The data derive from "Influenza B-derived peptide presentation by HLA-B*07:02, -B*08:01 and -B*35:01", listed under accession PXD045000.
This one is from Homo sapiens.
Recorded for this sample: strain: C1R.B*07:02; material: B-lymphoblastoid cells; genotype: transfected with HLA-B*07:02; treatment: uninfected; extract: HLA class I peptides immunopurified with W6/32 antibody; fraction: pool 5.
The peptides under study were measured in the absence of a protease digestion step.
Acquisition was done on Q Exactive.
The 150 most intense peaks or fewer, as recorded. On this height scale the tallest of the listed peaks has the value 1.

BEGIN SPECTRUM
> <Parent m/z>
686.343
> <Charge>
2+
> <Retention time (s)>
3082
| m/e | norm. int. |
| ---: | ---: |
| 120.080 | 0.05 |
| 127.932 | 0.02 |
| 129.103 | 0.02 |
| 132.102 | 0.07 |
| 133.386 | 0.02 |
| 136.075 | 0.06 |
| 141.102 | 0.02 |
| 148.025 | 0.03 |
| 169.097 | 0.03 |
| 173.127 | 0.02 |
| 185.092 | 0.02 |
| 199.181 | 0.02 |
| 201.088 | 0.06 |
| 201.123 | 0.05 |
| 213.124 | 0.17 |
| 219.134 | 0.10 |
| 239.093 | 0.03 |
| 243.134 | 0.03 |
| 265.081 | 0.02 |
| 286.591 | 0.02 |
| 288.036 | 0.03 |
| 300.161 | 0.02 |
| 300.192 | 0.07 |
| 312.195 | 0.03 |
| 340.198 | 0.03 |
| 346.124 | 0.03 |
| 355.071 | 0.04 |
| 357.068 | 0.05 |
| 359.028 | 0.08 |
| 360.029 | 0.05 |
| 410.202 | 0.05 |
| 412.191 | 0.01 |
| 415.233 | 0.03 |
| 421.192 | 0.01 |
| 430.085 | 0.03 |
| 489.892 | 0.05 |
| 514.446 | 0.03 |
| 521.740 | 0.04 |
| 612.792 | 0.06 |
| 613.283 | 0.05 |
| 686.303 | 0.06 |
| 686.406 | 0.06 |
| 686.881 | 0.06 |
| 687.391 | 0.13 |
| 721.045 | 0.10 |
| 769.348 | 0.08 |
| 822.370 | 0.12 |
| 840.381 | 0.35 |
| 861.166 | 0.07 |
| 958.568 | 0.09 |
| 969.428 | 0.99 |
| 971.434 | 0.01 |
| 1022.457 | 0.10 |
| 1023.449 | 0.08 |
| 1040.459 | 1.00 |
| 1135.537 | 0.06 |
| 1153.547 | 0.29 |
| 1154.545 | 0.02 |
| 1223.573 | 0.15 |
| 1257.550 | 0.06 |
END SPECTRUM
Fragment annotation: 219.134 y2, 185.092 b2, 410.202 b5, 769.348 b10, 840.381 b11, 969.428 b12, 1040.459 b13, 1153.547 b14, 201.123 y2-H2O, 822.370 b11-H2O, 1022.457 b13-H2O, 1135.537 b14-H2O, 141.102 internal PA-CO, 169.097 internal PA, 201.088 internal AE, 1154.545 b14 M+1
Matches:
1. SPGPASAGGSAEALLS (prob. 0.90)
Modified residues: none; Monoisotopic mass: 1370.6678 Da; Share of listed intensity explained: 61%; Cleavages seen: 7 of 15; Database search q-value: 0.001; Species: Homo sapiens; Neutral mass: 1370.671 Da